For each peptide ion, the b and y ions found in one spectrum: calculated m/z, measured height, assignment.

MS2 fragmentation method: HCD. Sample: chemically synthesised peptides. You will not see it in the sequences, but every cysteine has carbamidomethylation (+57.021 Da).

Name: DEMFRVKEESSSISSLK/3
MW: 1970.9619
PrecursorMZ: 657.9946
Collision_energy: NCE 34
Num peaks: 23
147.1128 100 y1
245.0768 90 b2
260.1969 39 y2
340.1471 5 b5(2+)
347.2289 26 y3
376.1173 10 b3
434.2609 44 y4
518.2501 24 b8(2+)
547.3450 15 y5
582.7713 13 b9(2+)
634.3770 25 y6
647.3484 8 y12(2+)
679.2868 26 b5
721.4091 31 y7
725.3990 9 y13(2+)
778.3552 21 b6
798.9332 37 y14(2+)
808.4411 37 y8
864.4535 53 y15(2+)
906.4502 18 b7
937.4836 17 y9
1035.4928 9 b8
1066.5262 16 y10

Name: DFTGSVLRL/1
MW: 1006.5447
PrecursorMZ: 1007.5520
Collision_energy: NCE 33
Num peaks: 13
263.1026 7 b2
288.2030 7 y2
364.1503 6 b3
401.2871 5 y3
421.1718 5 b4
500.3555 3 y4
508.2038 15 b5
607.2722 8 b6
644.4090 5 y6
720.3563 4 b7
745.4567 3 y7
876.4574 18 b8
892.5251 100 y8

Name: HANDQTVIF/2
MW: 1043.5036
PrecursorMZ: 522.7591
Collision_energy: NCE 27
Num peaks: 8
166.0863 100 y1
279.1703 25 y2
334.1433 8 b6(2+)
383.6776 7 b7(2+)
566.2318 5 b5
667.2794 28 b6
766.3478 75 b7
879.4319 20 b8

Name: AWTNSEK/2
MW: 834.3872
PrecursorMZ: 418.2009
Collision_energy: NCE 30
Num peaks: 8
147.1128 12 y1
258.1237 19 b2
276.1554 6 y2
359.1714 1 b3
363.1874 14 y3
382.6823 3 y6(2+)
578.2780 100 y5
764.3574 11 y6

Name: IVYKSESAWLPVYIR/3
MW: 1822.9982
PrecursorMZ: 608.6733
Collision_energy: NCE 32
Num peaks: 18
175.1190 4 y1
213.1598 6 b2
288.2030 1 y2
324.1974 26 y5(2+)
376.2231 1 b3
380.7394 1 y6(2+)
451.2664 12 y3
532.7742 1 b9(2+)
550.3348 8 y4
647.3875 100 y5
720.3926 1 b6
760.4716 7 y6
806.4301 1 y13(2+)
807.4247 1 b7
878.4618 13 b8
946.5509 3 y7
1064.5411 11 b9
1177.6252 2 b10

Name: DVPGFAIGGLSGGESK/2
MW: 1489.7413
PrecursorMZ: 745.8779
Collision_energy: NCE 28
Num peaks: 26
147.1128 1 y1
215.1026 2 b2
234.1448 3 y2
312.1554 1 b3
363.1874 1 y3
369.1768 1 b4
420.2089 1 y4
477.2303 2 y5
516.2453 1 b5
561.7931 1 y12(2+)
564.2624 4 y6
587.2824 1 b6
590.3038 1 y13(2+)
638.8303 100 y14(2+)
677.3464 1 y7
688.3644 1 y15(2+)
700.3665 1 b7
734.3679 6 y8
757.3879 1 b8
791.3893 26 y9
904.4734 12 y10
927.4935 1 b10
975.5106 12 y11
1122.5790 3 y12
1179.6005 5 y13
1276.6532 9 y14

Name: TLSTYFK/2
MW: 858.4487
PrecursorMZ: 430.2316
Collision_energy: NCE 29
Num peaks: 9
147.1128 8 y1
215.1390 24 b2
294.1812 16 y2
302.1711 1 b3
379.7078 1 y6(2+)
457.2445 9 y3
558.2922 7 y4
645.3243 100 y5
758.4083 8 y6

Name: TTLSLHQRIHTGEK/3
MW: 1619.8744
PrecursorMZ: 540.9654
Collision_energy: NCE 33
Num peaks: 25
147.1128 7 y1
203.1026 19 b2
276.1554 1 y2
286.1454 1 y5(2+)
316.1867 1 b3
333.1768 6 y3
403.2187 1 b4
420.7379 1 y7(2+)
434.2245 11 y4
469.2643 1 b8(2+)
484.7672 6 y8(2+)
553.2967 23 y9(2+)
571.2834 5 y5
594.3358 2 b10(2+)
609.8387 15 y10(2+)
653.3547 71 y11(2+)
653.3617 71 b6
673.3704 1 b12(2+)
684.3675 2 y6
709.8968 100 y12(2+)
737.8917 2 b13(2+)
760.4206 20 y13(2+)
840.4686 2 y7
968.5272 4 y8
1105.5861 2 y9

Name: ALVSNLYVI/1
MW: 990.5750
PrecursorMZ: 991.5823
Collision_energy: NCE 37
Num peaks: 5
185.1284 100 b2
284.1969 39 b3
371.2289 11 b4
485.2718 15 b5
598.3559 29 b6

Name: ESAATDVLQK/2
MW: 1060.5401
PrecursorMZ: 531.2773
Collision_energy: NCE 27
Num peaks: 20
147.1128 17 y1
217.0819 13 b2
275.1714 15 y2
288.1190 9 b3
352.2029 4 y6(2+)
359.1561 4 b4
387.7214 6 y7(2+)
388.2554 17 y3
423.2400 2 y8(2+)
460.2038 1 b5
466.7560 2 y9(2+)
487.3239 15 y4
575.2308 1 b6
602.3508 47 y5
674.2991 1 b7
703.3985 100 y6
774.4356 46 y7
787.3832 1 b8
845.4727 33 y8
932.5048 5 y9

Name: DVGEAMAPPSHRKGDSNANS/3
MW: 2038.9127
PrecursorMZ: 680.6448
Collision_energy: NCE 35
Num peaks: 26
106.0499 4 y1
215.1026 43 b2
220.0928 4 y2
272.1241 22 b3
291.1299 1 y3
401.1667 7 b4
472.2038 6 b5
492.2049 2 y5
543.2578 2 y10(2+)
586.7738 2 y11(2+)
603.2443 1 b6
635.3002 13 y12(2+)
674.2814 1 b7
683.8265 100 y13(2+)
719.3451 22 y14(2+)
784.8654 15 y15(2+)
792.3483 2 y8
820.3839 20 y16(2+)
884.9052 3 y17(2+)
913.4160 24 y18(2+)
948.4493 2 y9
1085.5083 2 y10
1172.5403 2 y11
1269.5930 6 y12
1366.6459 10 y13
1437.6830 1 y14

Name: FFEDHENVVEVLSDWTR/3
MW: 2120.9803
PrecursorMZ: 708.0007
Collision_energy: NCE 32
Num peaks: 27
175.1190 11 y1
276.1666 6 y2
295.1441 5 b2
332.6561 1 y5(2+)
389.1981 2 y6(2+)
403.1612 1 b6(2+)
460.1827 8 b7(2+)
462.2459 38 y3
509.7169 10 b8(2+)
559.2511 4 b9(2+)
577.2729 23 y4
623.7724 9 b10(2+)
664.3049 100 y5
676.2725 4 b5
777.3890 61 y6
792.3943 1 y13(2+)
805.3151 7 b6
876.4574 31 y7
914.4290 1 y15(2+)
919.3581 28 b7
987.9633 1 y16(2+)
1005.5000 48 y8
1018.4265 53 b8
1104.5684 6 y9
1117.4949 15 b9
1246.5375 26 b10
1345.6060 6 b11